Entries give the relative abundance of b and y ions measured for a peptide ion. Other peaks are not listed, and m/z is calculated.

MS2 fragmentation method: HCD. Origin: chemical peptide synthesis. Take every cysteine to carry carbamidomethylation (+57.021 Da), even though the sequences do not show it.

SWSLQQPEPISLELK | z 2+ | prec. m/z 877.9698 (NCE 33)
147.113; 90 "y1"
260.197; 130 "y2"
274.119; 320 "b2"
361.151; 240 "b3"
389.239; 70 "y3"
474.235; 50 "b4"
502.324; 60 "y4"
513.297; 40 "y9²⁺"
589.356; 210 "y5"
602.293; 50 "b5"
730.352; 80 "b6"
799.492; 380 "y7"
928.535; 30 "y8"
1025.588; 1000 "y9"
1153.646; 80 "y10"
1281.705; 60 "y11"
1394.789; 30 "y12"
1481.821; 80 "y13"

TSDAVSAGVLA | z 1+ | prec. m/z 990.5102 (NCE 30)
189.087; 60 "b2"
203.139; 150 "y2"
302.207; 30 "y3"
304.114; 440 "b3"
359.229; 20 "y4"
375.151; 1000 "b4"
430.266; 30 "y5"
474.219; 590 "b5"
517.298; 110 "y6"
561.251; 140 "b6"
616.366; 20 "y7"
632.289; 140 "b7"
689.310; 840 "b8"
788.378; 360 "b9"
901.463; 50 "b10"

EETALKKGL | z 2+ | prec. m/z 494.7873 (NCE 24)
132.102; 60 "y1"
189.123; 280 "y2"
259.092; 730 "b2"
315.221; 70 "y6²⁺"
317.218; 320 "y3"
360.140; 170 "b3"
365.745; 1000 "y7²⁺"
400.729; 20 "b7²⁺"
429.240; 300 "b8²⁺"
430.266; 480 "y8²⁺"
431.177; 110 "b4"
445.313; 500 "y4"
544.261; 100 "b5"
558.397; 430 "y5"
629.434; 410 "y6"
730.482; 900 "y7"
800.451; 110 "b7"
857.473; 70 "b8"
859.525; 20 "y8"

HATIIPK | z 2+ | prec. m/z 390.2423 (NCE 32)
147.113; 260 "y1"
209.103; 550 "b2"
244.166; 1000 "y2"
310.151; 330 "b3"
357.250; 30 "y3"
423.235; 590 "b4"
536.319; 300 "b5"
571.381; 30 "y5"
642.419; 60 "y6"

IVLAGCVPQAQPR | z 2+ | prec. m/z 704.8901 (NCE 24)
175.119; 110 "y1"
213.160; 400 "b2"
272.172; 250 "y2"
326.244; 290 "b3"
348.693; 40 "y6²⁺"
397.281; 80 "b4"
400.230; 110 "y3"
454.302; 60 "b5"
506.753; 50 "y9²⁺"
598.814; 330 "y11²⁺"
599.326; 120 "y5"
614.333; 100 "b6"
696.379; 1000 "y6"
713.401; 180 "b7"
795.447; 150 "y7"
955.478; 280 "y8"
1012.499; 470 "y9"
1083.536; 360 "y10"
1196.620; 220 "y11"

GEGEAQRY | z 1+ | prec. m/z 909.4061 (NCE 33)
187.071; 140 "b2"
244.093; 150 "b3"
338.182; 100 "y2"
373.135; 140 "b4"
444.173; 120 "b5"
466.241; 100 "y3"
537.278; 610 "y4"
723.342; 1000 "y6"
728.332; 300 "b7"

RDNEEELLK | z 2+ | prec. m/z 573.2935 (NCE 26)
147.113; 570 "y1"
260.197; 350 "y2"
272.135; 60 "b2"
322.635; 10 "b5²⁺"
373.281; 180 "y3"
387.157; 90 "b6²⁺"
443.699; 50 "b7²⁺"
500.241; 10 "b8²⁺"
502.324; 110 "y4"
515.221; 90 "b4"
631.366; 60 "y5"
644.263; 190 "b5"
773.306; 730 "b6"
874.452; 50 "y7"
886.390; 1000 "b7"
989.479; 30 "y8"
999.474; 890 "b8"

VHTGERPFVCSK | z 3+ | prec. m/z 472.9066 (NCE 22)
237.135; 294 "b2"
338.182; 29 "b3"
540.269; 118 "y9²⁺"
590.793; 1000 "y10²⁺"
659.322; 59 "y11²⁺"

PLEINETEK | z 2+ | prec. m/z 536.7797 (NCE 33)
147.113; 200 "y1"
211.144; 490 "b2"
276.155; 70 "y2"
340.187; 280 "b3"
377.203; 180 "y3"
453.271; 50 "b4"
506.246; 80 "y4"
567.314; 20 "b5"
620.289; 260 "y5"
696.356; 30 "b6"
733.373; 340 "y6"
797.404; 20 "b7"
862.415; 1000 "y7"
926.447; 20 "b8"
975.499; 590 "y8"

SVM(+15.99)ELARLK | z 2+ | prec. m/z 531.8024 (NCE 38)
147.113; 159 "y1"
187.108; 524 "b2"
260.197; 79 "y2"
300.713; 32 "y5²⁺"
334.143; 159 "b3"
402.208; 16 "b7²⁺"
416.298; 175 "y3"
438.752; 238 "y7²⁺"
463.186; 48 "b4"
487.335; 698 "y4"
600.419; 825 "y5"
729.462; 1000 "y6"
803.408; 48 "b7"
876.497; 492 "y7"